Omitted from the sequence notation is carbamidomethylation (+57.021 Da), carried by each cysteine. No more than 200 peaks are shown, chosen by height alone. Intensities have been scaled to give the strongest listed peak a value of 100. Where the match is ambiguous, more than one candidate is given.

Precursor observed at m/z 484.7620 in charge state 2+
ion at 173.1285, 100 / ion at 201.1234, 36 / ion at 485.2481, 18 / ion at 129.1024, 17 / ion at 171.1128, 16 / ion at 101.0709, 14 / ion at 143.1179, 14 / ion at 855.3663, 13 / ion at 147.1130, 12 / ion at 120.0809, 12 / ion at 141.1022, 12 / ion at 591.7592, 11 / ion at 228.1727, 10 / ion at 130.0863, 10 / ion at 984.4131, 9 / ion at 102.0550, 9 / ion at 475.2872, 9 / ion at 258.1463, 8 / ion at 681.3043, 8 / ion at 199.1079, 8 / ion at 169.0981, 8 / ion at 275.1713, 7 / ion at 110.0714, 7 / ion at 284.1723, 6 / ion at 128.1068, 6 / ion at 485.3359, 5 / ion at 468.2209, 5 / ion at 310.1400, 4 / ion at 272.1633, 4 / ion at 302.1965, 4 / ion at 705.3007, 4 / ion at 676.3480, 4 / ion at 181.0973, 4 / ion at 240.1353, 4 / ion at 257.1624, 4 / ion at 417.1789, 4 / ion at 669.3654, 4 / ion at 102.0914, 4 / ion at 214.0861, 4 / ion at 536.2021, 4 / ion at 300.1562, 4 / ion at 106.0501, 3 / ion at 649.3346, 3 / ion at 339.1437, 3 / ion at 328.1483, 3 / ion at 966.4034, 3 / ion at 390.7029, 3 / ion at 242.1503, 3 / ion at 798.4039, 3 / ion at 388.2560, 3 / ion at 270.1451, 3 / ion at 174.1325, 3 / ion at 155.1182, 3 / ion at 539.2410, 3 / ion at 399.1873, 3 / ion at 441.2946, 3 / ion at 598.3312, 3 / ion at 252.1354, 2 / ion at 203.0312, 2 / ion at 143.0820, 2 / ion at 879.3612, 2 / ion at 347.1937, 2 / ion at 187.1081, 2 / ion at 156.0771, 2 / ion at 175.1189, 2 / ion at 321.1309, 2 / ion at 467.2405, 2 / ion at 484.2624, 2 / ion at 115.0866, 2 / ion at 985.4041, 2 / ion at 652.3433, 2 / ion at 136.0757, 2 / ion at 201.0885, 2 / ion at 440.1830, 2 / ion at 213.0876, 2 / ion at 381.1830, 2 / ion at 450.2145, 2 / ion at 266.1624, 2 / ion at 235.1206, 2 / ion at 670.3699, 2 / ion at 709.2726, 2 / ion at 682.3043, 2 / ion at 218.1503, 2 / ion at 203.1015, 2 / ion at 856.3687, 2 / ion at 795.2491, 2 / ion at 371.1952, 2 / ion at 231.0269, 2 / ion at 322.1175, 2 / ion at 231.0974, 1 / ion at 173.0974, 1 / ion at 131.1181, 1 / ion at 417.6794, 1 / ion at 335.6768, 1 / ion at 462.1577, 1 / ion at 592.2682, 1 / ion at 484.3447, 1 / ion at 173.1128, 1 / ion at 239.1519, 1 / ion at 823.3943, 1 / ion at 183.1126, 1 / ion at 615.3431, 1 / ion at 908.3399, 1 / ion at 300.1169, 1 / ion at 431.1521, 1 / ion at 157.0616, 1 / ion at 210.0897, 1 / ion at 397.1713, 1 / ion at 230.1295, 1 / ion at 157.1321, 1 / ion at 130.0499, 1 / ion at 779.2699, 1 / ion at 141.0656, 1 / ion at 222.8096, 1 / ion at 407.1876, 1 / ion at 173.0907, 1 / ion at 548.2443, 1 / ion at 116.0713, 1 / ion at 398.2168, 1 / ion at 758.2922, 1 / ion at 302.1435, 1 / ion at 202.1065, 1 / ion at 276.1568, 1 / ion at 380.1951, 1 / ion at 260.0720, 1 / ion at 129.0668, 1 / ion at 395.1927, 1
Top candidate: GLEAISNHK - confident, 98%
Modified residues: none | Formula: C41H69N13O14 | Calculated monoisotopic mass: 967.5087 Da | Bond coverage: 6 of 8 | Source protein: SPARC-like protein 1 (SPARCL1, Q14515) | Residues: 301-309
Ions assigned:
mz,ion
102.0550,imm(E)
110.0714,imm(H)
129.1024,y1-H2O
130.0863,y1-NH3
143.1179,a2
147.1130,y1
171.1128,b2
266.1624,y2-H2O
272.1633,a3
284.1723,y2
300.1562,b3
371.1952,b4
390.7029,y7-H2O^2
398.2168,y3
467.2405,y4-H2O
468.2209,y4-NH3
598.3312,y5
652.3433,y6-NH3
669.3654,y6
670.3699,y6+i
798.4039,y7

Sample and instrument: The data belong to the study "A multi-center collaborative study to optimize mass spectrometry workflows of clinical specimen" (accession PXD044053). This one is from Homo sapiens. Pooled plasma or CSF digested with lab-specific protocols (in-gel, in-solution, SP3, PreOmics kits; trypsin or LysC-trypsin), iRT peptides spiked; nano/micro-flow LC on Orbitrap (Exploris, Q Exactive HF/HF-X) or timsTOF, DDA and DIA, ten replicates per setup. The sample was digested using trypsin. Fragmentation used: HCD.